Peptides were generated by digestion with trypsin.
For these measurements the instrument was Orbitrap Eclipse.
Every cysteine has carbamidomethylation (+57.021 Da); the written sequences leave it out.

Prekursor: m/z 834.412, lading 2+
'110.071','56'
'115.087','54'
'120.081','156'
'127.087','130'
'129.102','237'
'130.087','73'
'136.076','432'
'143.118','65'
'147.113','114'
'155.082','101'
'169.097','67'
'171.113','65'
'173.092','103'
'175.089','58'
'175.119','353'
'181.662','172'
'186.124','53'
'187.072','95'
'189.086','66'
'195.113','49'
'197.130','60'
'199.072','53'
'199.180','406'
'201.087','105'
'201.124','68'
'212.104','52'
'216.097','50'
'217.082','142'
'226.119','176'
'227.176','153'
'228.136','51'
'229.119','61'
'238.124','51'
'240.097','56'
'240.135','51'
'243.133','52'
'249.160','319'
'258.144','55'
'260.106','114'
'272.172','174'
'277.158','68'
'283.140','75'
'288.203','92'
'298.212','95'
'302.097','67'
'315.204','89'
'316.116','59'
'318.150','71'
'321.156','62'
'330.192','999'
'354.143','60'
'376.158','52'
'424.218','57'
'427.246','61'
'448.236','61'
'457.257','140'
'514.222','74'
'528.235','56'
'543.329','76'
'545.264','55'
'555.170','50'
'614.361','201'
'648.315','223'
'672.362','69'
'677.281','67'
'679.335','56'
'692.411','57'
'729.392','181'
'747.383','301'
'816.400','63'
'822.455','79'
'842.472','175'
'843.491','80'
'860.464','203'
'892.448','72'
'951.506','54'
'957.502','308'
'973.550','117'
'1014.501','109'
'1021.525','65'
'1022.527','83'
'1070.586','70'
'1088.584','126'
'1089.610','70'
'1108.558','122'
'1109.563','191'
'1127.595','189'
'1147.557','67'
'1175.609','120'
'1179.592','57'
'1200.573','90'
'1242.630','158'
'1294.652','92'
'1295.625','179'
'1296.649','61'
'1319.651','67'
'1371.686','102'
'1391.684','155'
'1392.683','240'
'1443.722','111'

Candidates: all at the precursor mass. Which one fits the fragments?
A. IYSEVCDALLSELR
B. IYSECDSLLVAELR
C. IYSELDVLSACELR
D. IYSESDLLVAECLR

The answer is D, IYSESDLLVAECLR.

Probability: 90%
Annotated peaks: 175.119 [y1], 288.203 [y2], 448.236 [y3], 648.315 [y5], 747.383 [y6], 860.464 [y7], 973.550 [y8], 1088.584 [y9], 1175.609 [y10], 1391.684 [y12], 277.158 [b2], 677.281 [b6-18], 249.160 [a2], 136.076 [Y immonium], 1392.683 [y12 isotope]